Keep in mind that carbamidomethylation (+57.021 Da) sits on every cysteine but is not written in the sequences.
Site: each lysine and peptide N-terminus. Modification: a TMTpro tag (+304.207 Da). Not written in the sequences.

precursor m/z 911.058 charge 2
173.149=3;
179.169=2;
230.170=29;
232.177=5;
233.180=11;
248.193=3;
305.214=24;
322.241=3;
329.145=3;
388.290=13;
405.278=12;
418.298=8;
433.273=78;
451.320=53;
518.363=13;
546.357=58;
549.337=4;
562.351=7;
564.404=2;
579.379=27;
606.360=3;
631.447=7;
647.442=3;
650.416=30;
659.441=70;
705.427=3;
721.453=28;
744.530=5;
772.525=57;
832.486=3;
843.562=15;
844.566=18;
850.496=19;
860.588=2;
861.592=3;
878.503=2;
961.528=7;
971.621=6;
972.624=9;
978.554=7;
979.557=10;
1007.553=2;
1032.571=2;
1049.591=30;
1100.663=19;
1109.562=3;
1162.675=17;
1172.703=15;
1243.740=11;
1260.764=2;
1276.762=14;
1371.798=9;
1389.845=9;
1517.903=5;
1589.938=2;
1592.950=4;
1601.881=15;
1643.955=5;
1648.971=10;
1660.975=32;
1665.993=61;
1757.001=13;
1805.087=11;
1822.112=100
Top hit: QILLAQEAAQK
Estimated probability: 0.99
Mods: only the fixed ones | Molecular formula: C69[13C]14H143N17[15N]4O23 | Calculated monoisotopic mass: 1820.1017 Da | Share of listed intensity explained: 56% | Bonds covered: 10 of 10 | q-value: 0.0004 | Protein match: Plectin isoform X1 (LOC103048428, A0A9F3QTW4) | Protein positions: 2035-2045 | Organism: Python bivittatus | Neutral mass: 1820.101 Da | Stretches of unproven order: none
Fragment annotation: tag ion 305.214 | internal-AQE 329.145 | a(1) 405.278 | b(1) 433.273 | y(1) 451.320 | a(2) 518.363 | b(2) 546.357 | y(2)-NH3 562.351 | y(2) 579.379 | a(3) 631.447 | y(3) 650.416 | b(3) 659.441 | y(4) 721.453 | a(4) 744.530 | b(4) 772.525 | y(5)-H2O 832.486 | b(5) 843.562 | y(5) 850.496 | y(6)-NH3 961.528 | b(6) 971.621 | y(6) 978.554 | y(7)-NH3 1032.571 | y(7) 1049.591 | b(7) 1100.663 | y(8) 1162.675

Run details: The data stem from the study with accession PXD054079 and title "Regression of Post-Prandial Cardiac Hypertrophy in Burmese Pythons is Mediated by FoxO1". The sample is from Python bivittatus. Conditions of this sample: material: heart ventricle tissue; mixed: pooled feeding timepoints (TMT multiplex). The proteins were cleaved with trypsin. These spectra were measured on Q Exactive HF-X. The peak lists were processed by MaxQuant, which moves fragments of known charge to their 1+ m/z.